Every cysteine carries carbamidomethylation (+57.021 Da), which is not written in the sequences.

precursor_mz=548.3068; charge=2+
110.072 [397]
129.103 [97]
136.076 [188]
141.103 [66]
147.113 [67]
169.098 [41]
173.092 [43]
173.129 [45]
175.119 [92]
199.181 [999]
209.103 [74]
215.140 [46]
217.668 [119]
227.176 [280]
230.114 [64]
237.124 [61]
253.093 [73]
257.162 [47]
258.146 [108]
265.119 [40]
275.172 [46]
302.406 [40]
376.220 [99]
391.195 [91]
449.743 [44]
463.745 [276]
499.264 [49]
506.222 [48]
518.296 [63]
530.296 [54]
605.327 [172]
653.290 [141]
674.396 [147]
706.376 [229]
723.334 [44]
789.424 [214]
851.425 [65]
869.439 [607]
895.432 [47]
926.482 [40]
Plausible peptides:
* LIYTSK(+114.04)EK (medium)
* LLYTSK(+114.04)EK (very low)
Marked peaks for the leading candidate: y1 147.113, y3 518.296, y4 605.327, y5 706.376, y6 869.439, b2 227.176, y1-H2O 129.103, y2-H2O 258.146, y6-H2O 851.425, a2 199.181, internal YT-CO 237.124, internal YT 265.119, immonium Y 136.076

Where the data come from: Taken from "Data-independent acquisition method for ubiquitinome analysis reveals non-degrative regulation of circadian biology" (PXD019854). Organism: Homo sapiens. The sample: strain: U2OS; material: cells; treatment: MG132 (proteasome inhibitor); dose: 10 µM; time: 4 h; medium: DMEM with 10% fetal bovine serum; extract: diGly (K-ε-GG) antibody enrichment; fraction: pool P1. Digest: trypsin. MS/MS on Q Exactive, fragmentation by HCD.